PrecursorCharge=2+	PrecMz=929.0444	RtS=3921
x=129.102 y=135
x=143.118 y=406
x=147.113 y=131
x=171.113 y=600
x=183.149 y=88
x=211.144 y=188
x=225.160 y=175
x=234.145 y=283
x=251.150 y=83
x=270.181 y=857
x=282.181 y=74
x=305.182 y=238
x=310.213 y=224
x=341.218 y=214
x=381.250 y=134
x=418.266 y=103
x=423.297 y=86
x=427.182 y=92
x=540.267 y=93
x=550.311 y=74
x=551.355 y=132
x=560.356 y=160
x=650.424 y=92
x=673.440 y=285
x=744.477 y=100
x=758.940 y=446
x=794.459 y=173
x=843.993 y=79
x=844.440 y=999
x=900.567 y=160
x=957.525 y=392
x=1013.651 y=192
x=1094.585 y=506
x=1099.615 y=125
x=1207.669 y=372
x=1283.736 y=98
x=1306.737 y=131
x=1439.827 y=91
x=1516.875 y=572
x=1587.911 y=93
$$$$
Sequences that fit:
#1 AVVAPLVLHLPAEEIASK (0.99)
Chemical formula: C86H145N21O24; Calculated monoisotopic mass: 1856.0771 Da; Mass error: -1.6 ppm; Share of listed intensity explained: 94%; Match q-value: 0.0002; Neutral mass: 1856.074 Da; Cleavage: one end was not made by the enzyme
Labelled peaks:
y1-H2O: 129.102
a2: 143.118
y1: 147.113
b2: 171.113
int. PL-CO: 183.149
int. PL: 211.144
y2: 234.145
int. LH: 251.150
b3: 270.181
int. APL: 282.181
y3: 305.182
int. PLV: 310.213
b4: 341.218
int. VAPL: 381.250
y4: 418.266
int. PLVL: 423.297
int. PAEE: 427.182
int. PAEEI: 540.267
b6: 551.355
int. PLVLH: 560.356
b7: 650.424
int. PLVLHL: 673.440
y14^2: 758.940
y15^2: 794.459
y16^2: 843.993
y8: 844.440
b9: 900.567
y9: 957.525
b10: 1013.651
y10: 1094.585
y11: 1207.669
y12: 1306.737
b14: 1439.827
y14: 1516.875
y15: 1587.911

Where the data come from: The sample was digested using trypsin. Fragmented using HCD.